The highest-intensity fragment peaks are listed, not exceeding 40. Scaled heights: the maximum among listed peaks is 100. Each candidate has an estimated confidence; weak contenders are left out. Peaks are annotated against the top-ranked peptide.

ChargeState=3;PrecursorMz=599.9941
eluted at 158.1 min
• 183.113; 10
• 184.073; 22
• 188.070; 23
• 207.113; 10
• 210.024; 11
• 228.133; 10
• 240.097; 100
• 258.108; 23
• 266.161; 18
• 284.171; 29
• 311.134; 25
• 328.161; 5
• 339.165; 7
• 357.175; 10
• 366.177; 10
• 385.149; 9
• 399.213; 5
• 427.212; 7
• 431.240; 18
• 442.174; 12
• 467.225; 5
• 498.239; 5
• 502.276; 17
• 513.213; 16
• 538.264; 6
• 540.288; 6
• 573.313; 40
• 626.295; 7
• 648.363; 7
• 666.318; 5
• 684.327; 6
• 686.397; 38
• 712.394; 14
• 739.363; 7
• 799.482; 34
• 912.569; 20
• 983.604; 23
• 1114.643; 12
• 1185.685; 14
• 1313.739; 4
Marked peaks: 284.171: y2+ +HK, 431.240: y3+ +F, 502.276: y4+ +A, 573.313: y5+ +A, 686.397: y6+ +I, 799.482: y7+ +L, 912.569: y8+ +L, 983.604: y9+ +A, 1114.643: y10+ +M, 1185.685: y11+ +A, 1313.739: y12+ +Q, 258.108: b2+ +[Acetyl]-SQ, 357.175: b3+ +V, 684.327: b6+ +QQA, 266.161: y2-H2O+, 240.097: b2-H2O+, 339.165: b3-H2O+, 467.225: b4-H2O+, 666.318: b6-H2O+, 228.133: int. QV, 328.161: int. QQA
Suggested sequence: [Acetyl]-SQVQQAMALLIAAFHK
Match confidence: high, 99%
Could also be: none
Elemental formula: C81H132N22O22S | Matched intensity: 68% | Protein's organism: Salmo salar | Precursor neutral mass: 1796.960 Da | Residues the ladder does not order: S1-Q2, H15-K16

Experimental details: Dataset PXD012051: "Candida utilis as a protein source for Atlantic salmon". Sample organism: Salmo salar. Experimental condition: material: blood plasma. The proteins were cleaved with trypsin. The mass spectrometer was Q Exactive.